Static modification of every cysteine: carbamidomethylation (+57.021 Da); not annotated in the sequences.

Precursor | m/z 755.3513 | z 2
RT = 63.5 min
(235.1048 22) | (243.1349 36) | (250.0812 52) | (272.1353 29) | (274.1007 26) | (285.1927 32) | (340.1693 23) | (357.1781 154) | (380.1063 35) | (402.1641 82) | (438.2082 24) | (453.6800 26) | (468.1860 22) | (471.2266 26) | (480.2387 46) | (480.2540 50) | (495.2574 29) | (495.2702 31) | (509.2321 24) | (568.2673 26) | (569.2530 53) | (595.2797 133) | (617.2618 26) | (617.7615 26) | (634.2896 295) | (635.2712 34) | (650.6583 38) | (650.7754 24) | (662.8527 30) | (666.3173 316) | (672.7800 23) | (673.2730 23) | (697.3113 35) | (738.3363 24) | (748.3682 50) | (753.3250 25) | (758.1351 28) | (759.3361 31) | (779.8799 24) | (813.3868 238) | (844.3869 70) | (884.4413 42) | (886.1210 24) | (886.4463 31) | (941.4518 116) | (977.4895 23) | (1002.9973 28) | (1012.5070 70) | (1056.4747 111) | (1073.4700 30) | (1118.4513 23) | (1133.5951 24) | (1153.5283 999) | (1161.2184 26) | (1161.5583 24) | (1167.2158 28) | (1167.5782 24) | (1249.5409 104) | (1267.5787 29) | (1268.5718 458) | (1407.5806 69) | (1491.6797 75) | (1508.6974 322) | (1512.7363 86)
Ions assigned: {"b2": 243.1349, "b3": 357.1781, "y8++": 471.2266, "y4": 480.2540, "y10-H2O++": 568.2673, "b5": 569.2530, "y5": 595.2797, "y11++": 634.2896, "y6": 666.3173, "b6": 697.3113, "y7": 813.3868, "b7": 844.3869, "y8": 941.4518, "y9": 1056.4747, "y10": 1153.5283, "y11-H2O": 1249.5409, "y11": 1267.5787}
Candidates:
- LENPDQFADAFSR, probability 0.99
Chemical formula: C66H96N18O23; Matched intensity: 55%; Backbone bonds with an ion: 8 of 12; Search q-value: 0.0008; Species: Flavobacterium johnsoniae; Cleavage: one end was not made by the enzyme; Residues whose order the peaks leave open: L1-E2, A10-R13

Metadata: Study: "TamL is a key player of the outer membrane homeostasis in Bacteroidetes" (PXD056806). Source species: Flavobacterium johnsoniae. Recorded for this sample: medium: CYE medium. Enzyme used for proteolysis: trypsin. Instrument | timsTOF Pro.